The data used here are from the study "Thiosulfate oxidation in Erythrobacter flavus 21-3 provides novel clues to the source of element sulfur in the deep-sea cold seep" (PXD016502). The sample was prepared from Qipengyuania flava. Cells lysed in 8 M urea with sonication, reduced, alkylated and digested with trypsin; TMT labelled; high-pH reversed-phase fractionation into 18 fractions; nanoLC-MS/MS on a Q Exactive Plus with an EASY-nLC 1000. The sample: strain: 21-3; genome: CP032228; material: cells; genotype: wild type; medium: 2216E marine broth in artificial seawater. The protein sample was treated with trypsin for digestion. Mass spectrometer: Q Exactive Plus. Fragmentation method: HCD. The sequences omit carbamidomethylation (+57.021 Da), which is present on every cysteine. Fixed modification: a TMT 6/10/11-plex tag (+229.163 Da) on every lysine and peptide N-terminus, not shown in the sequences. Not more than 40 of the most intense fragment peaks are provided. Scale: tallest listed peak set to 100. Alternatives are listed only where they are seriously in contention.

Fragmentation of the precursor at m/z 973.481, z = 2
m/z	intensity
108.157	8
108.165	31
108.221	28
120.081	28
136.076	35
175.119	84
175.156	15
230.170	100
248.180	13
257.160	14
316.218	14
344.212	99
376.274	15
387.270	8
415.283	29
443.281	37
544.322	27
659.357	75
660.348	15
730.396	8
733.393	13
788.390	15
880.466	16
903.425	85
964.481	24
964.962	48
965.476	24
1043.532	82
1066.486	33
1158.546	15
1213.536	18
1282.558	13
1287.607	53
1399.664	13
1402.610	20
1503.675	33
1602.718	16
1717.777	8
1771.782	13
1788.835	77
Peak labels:
120.08 → imm F
136.08 → imm Y
175.12 → y(1)
230.17 → intact tag
257.16 → y(2)-17
316.22 → a(1)
344.21 → b(1)
387.27 → y(3)
415.28 → a(2)
443.28 → b(2)
544.32 → b(3)
659.36 → b(4)
733.39 → y(6)
788.39 → b(5)
880.47 → y(7)
903.43 → b(6)
964.48 → precursor-18^2
964.96 → precursor-17^2
1043.53 → y(8)
1066.49 → b(7)
1158.55 → y(9)
1213.54 → b(8)
1282.56 → b(9)-18
1287.61 → y(10)
1399.66 → b(10)
1402.61 → y(11)
1503.68 → y(12)
1602.72 → y(13)
Candidate: NVTDEDYFSVCLVR
Assignment confidence: high
PTMs: only the fixed ones
Theoretical neutral mass: 1944.9454 Da
Share of listed intensity explained: 80%
Cleavages seen: 11 of 13
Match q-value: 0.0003